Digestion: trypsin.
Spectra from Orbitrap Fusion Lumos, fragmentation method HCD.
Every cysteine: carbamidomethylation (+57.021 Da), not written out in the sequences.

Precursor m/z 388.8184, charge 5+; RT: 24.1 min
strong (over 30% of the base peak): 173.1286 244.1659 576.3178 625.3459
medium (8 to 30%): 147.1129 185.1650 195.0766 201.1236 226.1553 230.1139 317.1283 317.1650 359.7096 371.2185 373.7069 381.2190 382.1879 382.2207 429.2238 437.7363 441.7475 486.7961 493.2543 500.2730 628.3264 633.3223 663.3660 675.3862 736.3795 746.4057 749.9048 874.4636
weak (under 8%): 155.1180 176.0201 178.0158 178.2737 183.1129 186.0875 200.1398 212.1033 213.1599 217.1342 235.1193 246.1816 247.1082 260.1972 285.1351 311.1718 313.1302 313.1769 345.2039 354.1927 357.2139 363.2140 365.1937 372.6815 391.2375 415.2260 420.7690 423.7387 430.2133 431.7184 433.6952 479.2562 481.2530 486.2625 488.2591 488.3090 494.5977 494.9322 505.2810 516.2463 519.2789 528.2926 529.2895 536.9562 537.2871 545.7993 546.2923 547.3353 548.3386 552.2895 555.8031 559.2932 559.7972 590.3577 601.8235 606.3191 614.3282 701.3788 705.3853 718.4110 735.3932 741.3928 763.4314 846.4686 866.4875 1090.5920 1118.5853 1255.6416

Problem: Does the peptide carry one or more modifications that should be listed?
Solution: No, none.

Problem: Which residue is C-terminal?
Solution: That is lysine (K).

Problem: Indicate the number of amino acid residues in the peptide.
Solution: 16 residues long.

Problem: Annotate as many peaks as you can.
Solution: y1 (147.1129); y2 (244.1659); y4 (528.2926); y5 (625.3459); y5++ (313.1769); y7 (866.4875); y9++ (559.2932); y11++ (701.3788); y12++ (749.9048); y12+++ (500.2730); b2 (213.1599); y2-H2O (226.1553); y3-H2O (363.2140); y6-NH3 (736.3795); y12-NH3++ (741.3928); a2 (185.1650); int. HNL (365.1937); int. PFH (382.1879); int. PQR (382.2207); int. HNLQ (493.2543); int. PQRH (519.2789); int. PQRHN (633.3223); int. PQRHNL (746.4057); y9++ 13C (559.7972)

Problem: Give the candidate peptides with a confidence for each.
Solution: IVTQPQRHNLQPFHPK - near certain
Likely interfering peptide: TVANMIK [z=2] - b2 (201.1236); y2 (260.1972); y3 (391.2375); y4 (505.2810); y5 (576.3178); y6 (675.3862)